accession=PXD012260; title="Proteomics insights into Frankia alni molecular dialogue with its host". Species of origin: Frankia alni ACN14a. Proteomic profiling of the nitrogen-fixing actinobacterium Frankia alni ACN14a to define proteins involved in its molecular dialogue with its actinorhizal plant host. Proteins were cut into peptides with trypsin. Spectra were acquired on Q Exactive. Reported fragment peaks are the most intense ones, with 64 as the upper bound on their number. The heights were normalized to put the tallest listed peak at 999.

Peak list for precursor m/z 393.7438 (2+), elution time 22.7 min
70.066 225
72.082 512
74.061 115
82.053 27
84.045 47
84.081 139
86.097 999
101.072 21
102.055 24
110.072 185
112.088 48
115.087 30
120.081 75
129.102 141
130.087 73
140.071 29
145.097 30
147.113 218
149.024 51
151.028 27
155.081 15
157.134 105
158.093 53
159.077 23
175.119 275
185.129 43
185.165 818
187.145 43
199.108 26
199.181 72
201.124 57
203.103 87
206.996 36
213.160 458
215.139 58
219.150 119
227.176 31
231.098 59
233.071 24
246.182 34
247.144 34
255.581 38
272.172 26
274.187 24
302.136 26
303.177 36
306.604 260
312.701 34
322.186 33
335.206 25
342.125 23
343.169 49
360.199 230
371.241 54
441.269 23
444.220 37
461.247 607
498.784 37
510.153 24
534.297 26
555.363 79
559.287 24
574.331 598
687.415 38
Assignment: VLITGGAR, 95%
Mods: none | Elemental formula: C34H63N11O10 | Theoretical neutral mass: 785.4759 Da | Share of listed intensity explained: 65% | Backbone bonds with an ion: 6 of 7 | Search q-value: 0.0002 | Neutral mass: 785.473 Da | Residues the ladder does not order: G6-A7
Explained peaks: 72.082 Imm-V, 74.061 Imm-T, 86.097 Imm-L/I, 112.088 Imm-R-NH3, 158.093 y1-NH3, 159.077 int TG, 175.119 y1, 185.165 a2, 187.145 int IT-CO, 199.181 int LI-CO, 213.160 b2, 215.139 int IT, 227.176 int LI, 303.177 y3, 335.206 y7-H2O^2, 343.169 y4-NH3, 360.199 y4, 444.220 y5-NH3, 461.247 y5, 574.331 y6, 687.415 y7